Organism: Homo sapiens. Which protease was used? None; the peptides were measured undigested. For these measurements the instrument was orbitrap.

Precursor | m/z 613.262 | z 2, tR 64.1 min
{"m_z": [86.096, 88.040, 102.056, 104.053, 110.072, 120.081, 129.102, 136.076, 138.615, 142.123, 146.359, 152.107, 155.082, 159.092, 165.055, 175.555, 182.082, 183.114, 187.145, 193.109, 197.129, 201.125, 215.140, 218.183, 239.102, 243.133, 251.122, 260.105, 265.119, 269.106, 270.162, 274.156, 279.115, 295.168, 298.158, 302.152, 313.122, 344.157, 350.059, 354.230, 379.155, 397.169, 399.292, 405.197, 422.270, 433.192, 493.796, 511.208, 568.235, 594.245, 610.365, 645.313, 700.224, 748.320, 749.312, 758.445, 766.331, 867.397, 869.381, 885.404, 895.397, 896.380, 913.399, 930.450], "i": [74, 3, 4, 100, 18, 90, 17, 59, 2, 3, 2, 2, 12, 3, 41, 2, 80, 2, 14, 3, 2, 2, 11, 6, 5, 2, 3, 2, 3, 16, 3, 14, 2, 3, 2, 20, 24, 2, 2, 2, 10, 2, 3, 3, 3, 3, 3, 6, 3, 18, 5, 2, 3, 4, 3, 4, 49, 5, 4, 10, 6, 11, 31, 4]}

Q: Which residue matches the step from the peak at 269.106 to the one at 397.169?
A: For a gap of 128.063, the match is glutamine (Q), with residue mass 128.059.

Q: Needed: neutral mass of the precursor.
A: The expression (m/z − 1.00728) × 2 evaluates to 1224.509 Da.

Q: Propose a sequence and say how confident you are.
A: {"HMQNTPGFMY": 0.99}

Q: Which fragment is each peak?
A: 104.053 -> imm(M), 110.072 -> imm(H), 120.081 -> imm(F), 136.076 -> imm(Y), 155.082 -> internal-PG, 182.082 -> y1, 251.122 -> internal-FM-CO, 260.105 -> internal-MQ, 269.106 -> b2, 279.115 -> internal-FM, 302.152 -> internal-PGF, 313.122 -> y2, 344.157 -> internal-QNT, 379.155 -> b3-H2O, 397.169 -> b3, 433.192 -> internal-PGFM, 511.208 -> b4, 594.245 -> b5-H2O, 748.320 -> b7-H2O, 766.331 -> b7, 885.404 -> a8, 895.397 -> b8-H2O, 896.380 -> b8-NH3, 913.399 -> b8

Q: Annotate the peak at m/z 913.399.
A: The identity of the m/z 913.399 peak is b8: the first 8 residues (HMQNTPGF), charge 1+.

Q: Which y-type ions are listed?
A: y1 and y2.

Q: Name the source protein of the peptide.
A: ATP-dependent RNA helicase DDX18 (DDX18, Q9NVP1), residues 315 to 324.

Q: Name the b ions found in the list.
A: b2, b3, b4, b7 and b8.